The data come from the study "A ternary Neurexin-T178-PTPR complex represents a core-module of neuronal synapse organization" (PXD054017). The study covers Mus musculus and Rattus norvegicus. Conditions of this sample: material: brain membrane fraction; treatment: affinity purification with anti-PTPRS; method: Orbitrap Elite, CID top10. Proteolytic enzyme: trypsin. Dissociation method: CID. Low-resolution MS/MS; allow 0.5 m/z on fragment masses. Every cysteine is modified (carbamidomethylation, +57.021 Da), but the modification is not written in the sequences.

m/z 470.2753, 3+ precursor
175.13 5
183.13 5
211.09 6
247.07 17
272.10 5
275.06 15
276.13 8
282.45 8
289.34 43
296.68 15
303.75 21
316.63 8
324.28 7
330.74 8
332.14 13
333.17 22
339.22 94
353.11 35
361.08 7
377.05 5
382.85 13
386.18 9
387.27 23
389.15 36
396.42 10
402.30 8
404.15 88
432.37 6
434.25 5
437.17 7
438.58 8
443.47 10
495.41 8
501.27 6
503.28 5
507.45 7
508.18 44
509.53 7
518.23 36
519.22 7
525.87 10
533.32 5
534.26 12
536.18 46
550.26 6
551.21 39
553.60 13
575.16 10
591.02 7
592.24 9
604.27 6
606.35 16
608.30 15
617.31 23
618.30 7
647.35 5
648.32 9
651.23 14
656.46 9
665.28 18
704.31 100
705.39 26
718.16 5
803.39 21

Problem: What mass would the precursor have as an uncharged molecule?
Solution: From (m/z − 1.00728) × 3 we get 1407.804 Da.

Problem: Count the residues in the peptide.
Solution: A total of 13 residues.

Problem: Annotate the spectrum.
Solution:
m/z 704.31: y6
m/z 404.15: y3
m/z 518.23: y4
m/z 353.11: b7^2+ or y6^2+
m/z 617.31: y5
m/z 803.39: y7
m/z 303.75: b6^2+
m/z 247.07: b5^2+
m/z 606.35: b6
m/z 386.18: y3-18
m/z 656.46: y12^2+
m/z 276.13: y2
m/z 402.30: y7^2+
m/z 507.45: y9^2+
m/z 618.30: y5 isotope
m/z 519.22: y4 isotope
m/z 501.27: y4-17
m/z 647.35: y12-18^2+
m/z 503.28: b10^2+

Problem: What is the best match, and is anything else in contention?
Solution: PGKLPLVSVNQEK
Assignment confidence: 0.99
Could also be: nothing close

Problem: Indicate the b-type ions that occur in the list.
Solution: b5, b6 and b10.

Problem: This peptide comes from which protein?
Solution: Calcium-activated potassium channel subunit alpha-1 (Kcnma1, Q08460, Mus musculus), residues 954 to 966; number of other genes with the same peptide: 1.

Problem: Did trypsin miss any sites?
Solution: missed=1; after K3.

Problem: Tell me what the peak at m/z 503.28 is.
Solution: You are looking at b10^2+ at m/z 503.28, which corresponds to the first 10 residues (PGKLPLVSVN), charge 2+.